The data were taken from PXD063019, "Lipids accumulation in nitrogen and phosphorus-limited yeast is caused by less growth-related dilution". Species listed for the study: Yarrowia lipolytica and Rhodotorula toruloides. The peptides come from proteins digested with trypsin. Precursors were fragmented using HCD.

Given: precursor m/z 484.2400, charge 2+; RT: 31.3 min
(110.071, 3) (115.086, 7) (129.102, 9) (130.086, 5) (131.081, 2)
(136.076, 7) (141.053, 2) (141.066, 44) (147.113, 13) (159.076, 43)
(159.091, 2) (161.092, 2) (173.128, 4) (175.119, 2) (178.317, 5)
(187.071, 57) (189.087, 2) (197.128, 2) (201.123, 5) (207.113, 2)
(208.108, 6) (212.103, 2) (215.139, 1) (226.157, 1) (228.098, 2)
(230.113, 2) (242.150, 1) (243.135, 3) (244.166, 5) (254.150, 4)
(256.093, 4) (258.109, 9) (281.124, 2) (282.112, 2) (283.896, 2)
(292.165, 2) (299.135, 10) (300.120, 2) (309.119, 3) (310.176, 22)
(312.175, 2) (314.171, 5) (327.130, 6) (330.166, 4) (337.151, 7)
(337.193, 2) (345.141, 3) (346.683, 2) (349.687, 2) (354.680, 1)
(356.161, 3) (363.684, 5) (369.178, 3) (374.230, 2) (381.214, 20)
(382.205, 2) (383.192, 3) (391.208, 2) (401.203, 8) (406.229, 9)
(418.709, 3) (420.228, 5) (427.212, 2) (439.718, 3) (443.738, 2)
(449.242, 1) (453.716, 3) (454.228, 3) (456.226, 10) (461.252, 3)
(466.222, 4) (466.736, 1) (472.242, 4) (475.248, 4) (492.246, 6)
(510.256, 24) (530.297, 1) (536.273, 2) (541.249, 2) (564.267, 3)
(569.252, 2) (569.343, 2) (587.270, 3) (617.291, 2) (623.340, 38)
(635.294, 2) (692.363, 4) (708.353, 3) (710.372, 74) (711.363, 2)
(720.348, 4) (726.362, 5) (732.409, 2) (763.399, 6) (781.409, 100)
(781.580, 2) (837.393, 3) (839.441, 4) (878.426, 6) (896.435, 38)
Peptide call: ADASLEAYK
Assignment confidence: very high
PTMs: none; Formula: C42H66N10O16; Theoretical neutral mass: 966.4658 Da; Mass error: -0.4 ppm; Explained intensity: 69%; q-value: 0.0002; Observed mass: 966.465 Da; Peptide ends: one end was not made by the enzyme
Annotated peaks: [(147.113, "y1"), (310.176, "y2"), (381.214, "y3"), (510.256, "y4"), (623.340, "y5"), (312.175, "y5²⁺"), (710.372, "y6"), (781.409, "y7"), (391.208, "y7²⁺"), (896.435, "y8"), (187.071, "b2"), (258.109, "b3"), (345.141, "b4"), (587.270, "b6"), (129.102, "y1-H2O"), (130.086, "y1-NH3"), (292.165, "y2-H2O"), (492.246, "y4-H2O"), (692.363, "y6-H2O"), (346.683, "y6-H2O²⁺"), (763.399, "y7-H2O"), (382.205, "y7-H2O²⁺"), (878.426, "y8-H2O"), (439.718, "y8-H2O²⁺"), (327.130, "b4-H2O"), (569.252, "b6-H2O"), (159.076, "a2"), (230.113, "a3"), (173.128, "int. SL-CO"), (201.123, "int. SL"), (215.139, "int. LE-CO"), (243.135, "int. LE"), (314.171, "int. LEA"), (330.166, "int. SLE"), (401.203, "int. ASLE"), (136.076, "imm. Y")]